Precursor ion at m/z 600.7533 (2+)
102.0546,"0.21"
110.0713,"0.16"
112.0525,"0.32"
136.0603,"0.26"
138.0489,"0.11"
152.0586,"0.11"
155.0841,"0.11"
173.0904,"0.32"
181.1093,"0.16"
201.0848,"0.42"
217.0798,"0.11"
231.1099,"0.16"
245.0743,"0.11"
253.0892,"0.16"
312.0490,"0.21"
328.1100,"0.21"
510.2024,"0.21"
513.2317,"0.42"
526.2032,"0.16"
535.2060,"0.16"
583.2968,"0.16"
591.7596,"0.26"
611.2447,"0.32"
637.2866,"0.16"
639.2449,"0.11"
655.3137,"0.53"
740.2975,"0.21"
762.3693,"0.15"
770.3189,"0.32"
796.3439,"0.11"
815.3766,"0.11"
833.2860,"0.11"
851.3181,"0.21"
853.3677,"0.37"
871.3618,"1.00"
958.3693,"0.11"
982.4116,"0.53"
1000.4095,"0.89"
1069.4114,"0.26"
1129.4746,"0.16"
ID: AEETDAAHDEL
How sure: 0.99
Modified residues: none | Calculated mass: 1199.4942 Da | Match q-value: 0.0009 | Precursor neutral mass: 1199.492 Da | Cleavage: one end was not made by the enzyme
Peak annotations: imm. E at 102.0546, imm. H at 110.0713, a2+ at 173.0904, b2+ at 201.0848, TD internal at 217.0798, DE internal at 245.0743, y4+ at 513.2317, b10-H2O++ at 526.2032, b10++ at 535.2060, prec-H2O++ at 591.7596, y6-H2O+ at 637.2866, y6+ at 655.3137, y7+ at 770.3189, y8-H2O+ at 853.3677, y8+ at 871.3618, y9-H2O+ at 982.4116, y9+ at 1000.4095, b10+ at 1069.4114, y10+ at 1129.4746

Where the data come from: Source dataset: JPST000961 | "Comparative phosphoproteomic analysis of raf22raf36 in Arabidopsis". Biological source: Arabidopsis thaliana. The study examines how the Raf-like kinases Raf36 and Raf22, which act downstream of SnRK2 kinases, shape abscisic acid (ABA) signalling in Arabidopsis. Phosphoproteomes of wild-type and raf22raf36-1 double mutant plants were compared to find proteins phosphorylated downstream of these kinases. Cleavage enzyme: trypsin. The instrument used was TripleTOF 5600.